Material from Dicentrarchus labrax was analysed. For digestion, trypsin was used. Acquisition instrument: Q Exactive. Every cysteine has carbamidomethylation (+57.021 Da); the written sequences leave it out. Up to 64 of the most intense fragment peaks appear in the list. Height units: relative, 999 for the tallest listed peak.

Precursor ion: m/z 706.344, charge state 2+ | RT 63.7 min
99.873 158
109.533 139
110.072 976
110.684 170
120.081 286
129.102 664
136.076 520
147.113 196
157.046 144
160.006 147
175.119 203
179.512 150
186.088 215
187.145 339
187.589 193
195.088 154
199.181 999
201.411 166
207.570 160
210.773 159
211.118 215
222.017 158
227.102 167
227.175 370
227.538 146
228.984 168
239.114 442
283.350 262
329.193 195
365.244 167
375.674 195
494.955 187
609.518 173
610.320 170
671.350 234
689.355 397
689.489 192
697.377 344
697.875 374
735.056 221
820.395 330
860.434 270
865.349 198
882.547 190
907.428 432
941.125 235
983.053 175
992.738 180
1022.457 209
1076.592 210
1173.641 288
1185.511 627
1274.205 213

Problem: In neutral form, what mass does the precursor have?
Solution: A neutral mass of 1410.673 Da follows from (m/z − 1.00728) × 2.

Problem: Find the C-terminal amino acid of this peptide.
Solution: Arginine, R.

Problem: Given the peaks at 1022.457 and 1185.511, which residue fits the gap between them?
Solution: Gap 163.054: tyrosine (Y), residue mass 163.063.

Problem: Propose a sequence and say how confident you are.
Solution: IIYDSMSVSSPGR
P(correct): 90%

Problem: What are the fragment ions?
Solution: immonium Y 136.076, y1 175.119, a2 199.181, b2 227.175, y3 329.193, y7-H2O 671.350, y7 689.355, y8 820.395, y9 907.428, y10 1022.457, y11 1185.511

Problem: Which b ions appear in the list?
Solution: b2.

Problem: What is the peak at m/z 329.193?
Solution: The peak at m/z 329.193 is y3: the last 3 residues (PGR), charge 1+.

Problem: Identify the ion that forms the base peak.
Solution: Assignment for m/z 199.181: a2, i.e. the first 2 residues (II), charge 1+, minus CO.

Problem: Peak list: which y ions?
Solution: y1, y3, y7, y8, y9, y10 and y11.